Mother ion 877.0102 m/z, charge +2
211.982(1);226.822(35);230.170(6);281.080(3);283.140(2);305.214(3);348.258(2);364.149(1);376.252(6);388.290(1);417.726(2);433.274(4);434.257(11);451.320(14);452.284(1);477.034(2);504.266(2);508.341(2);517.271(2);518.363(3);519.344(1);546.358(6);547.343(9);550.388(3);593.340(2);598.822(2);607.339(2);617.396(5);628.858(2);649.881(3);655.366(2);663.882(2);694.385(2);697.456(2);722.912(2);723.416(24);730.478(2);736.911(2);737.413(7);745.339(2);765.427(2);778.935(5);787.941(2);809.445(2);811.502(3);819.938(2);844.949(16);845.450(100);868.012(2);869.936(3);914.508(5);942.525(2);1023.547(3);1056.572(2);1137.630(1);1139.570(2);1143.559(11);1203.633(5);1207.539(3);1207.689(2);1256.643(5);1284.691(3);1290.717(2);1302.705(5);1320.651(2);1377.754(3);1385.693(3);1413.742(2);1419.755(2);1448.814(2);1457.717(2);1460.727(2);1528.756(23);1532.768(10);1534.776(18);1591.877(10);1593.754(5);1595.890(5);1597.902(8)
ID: (+304.21)-AGIALN(-17.03)DNFVK(+304.21) (prob. 75%); other (prob. 25%)
Peaks accounted for: tag ion = 305.214, a1 = 348.258, b1 = 376.252, b2 = 433.274, y1 = 451.320, a3 = 518.363, b3 = 546.358, y2 = 550.388, b4 = 617.396, y3 = 697.456, b5 = 730.478, y4 = 811.502, precursor-H2O++ = 868.012, b7 = 942.525, y6 = 1023.547, b8 = 1056.572, b9 = 1203.633, b10-H2O = 1284.691, b10 = 1302.705

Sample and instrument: The digestion used trypsin. The data come from Orbitrap Fusion Lumos.